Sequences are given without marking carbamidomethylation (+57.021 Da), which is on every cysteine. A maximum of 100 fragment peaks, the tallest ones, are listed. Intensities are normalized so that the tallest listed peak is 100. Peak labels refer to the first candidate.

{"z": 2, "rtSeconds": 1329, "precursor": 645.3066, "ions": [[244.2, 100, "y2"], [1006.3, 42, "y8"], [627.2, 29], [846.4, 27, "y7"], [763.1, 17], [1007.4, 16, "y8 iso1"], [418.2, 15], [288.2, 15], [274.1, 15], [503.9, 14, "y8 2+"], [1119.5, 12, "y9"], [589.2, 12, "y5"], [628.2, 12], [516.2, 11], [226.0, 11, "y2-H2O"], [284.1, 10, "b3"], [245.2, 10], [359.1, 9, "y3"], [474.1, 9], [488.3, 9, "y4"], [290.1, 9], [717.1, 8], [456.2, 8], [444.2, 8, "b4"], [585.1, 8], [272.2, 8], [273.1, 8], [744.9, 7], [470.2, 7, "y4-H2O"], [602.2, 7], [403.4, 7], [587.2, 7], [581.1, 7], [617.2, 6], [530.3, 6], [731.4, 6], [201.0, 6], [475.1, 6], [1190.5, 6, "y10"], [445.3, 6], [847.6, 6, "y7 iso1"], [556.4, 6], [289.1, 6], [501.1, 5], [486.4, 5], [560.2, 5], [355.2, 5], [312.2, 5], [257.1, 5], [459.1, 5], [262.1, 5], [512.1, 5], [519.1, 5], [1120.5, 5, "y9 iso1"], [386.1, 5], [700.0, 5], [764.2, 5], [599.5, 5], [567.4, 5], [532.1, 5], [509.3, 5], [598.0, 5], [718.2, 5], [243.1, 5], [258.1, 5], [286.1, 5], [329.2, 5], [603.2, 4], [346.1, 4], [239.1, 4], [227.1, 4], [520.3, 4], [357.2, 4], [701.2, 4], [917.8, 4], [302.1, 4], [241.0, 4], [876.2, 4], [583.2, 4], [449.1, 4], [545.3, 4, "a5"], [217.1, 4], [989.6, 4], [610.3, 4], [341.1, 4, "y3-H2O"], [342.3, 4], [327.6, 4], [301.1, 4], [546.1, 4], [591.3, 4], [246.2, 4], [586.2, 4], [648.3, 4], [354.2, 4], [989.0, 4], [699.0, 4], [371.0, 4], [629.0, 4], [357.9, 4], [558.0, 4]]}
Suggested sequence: VAICEQTEDPK (confidence 99%)
Modifications: only the fixed ones
Monoisotopic mass: 1288.5969 Da
Mass error: +1.3 ppm
Protein: DNA mismatch repair protein MutS (mutS, P49849)
Species: Bacillus subtilis
Observed mass: 1288.599 Da

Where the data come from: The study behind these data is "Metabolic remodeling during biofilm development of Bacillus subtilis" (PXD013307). The sample originates from Bacillus subtilis subsp. subtilis NCIB 3610 = ATCC 6051 = DSM 10. Digestion enzyme: trypsin. The data were collected using HCD fragmentation. Fragment tolerance: 0.5 m/z.